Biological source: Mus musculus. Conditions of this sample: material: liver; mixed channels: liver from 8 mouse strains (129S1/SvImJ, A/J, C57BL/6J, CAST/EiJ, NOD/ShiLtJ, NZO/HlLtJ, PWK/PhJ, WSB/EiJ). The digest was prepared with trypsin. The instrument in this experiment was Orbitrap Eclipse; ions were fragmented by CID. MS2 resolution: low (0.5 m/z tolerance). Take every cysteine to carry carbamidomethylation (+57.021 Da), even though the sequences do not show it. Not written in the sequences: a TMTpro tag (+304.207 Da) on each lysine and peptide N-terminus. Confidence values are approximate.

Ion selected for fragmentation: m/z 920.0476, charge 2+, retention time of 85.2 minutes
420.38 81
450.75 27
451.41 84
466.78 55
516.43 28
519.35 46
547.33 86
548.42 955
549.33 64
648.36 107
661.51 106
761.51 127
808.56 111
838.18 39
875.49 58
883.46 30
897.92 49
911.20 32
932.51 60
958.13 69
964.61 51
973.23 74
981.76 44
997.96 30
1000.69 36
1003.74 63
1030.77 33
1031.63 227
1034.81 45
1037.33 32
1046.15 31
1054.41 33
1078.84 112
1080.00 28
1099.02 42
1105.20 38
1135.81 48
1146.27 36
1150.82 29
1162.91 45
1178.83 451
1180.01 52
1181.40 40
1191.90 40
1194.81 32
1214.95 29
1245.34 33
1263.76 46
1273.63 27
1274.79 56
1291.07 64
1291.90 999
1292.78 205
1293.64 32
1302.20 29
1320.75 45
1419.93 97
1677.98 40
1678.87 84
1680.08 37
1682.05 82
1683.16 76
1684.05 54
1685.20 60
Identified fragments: 420.38 is b1 | 451.41 is y1 | 519.35 is b2 | 548.42 is y2 | 549.33 is y2 isotope | 648.36 is b3 | 661.51 is y3 | 761.51 is b4 | 808.56 is y4 | 875.49 is b5 | 911.20 is parent-H2O²⁺ | 932.51 is b6 | 964.61 is y6 | 1003.74 is a7 | 1031.63 is b7 | 1078.84 is y7 | 1080.00 is y7 isotope | 1178.83 is b8 | 1180.01 is b8 isotope | 1191.90 is y8 | 1263.76 is a9 | 1274.79 is b9-NH3 | 1291.90 is b9 | 1292.78 is b9 isotope | 1419.93 is y10
Peptide: DVEINGVFIPK (prob. 0.99)
Calculated monoisotopic mass: 1838.0799 Da; Precursor error: +0.4 ppm; Cleavages seen: 10 of 10; Measured neutral mass: 1838.081 Da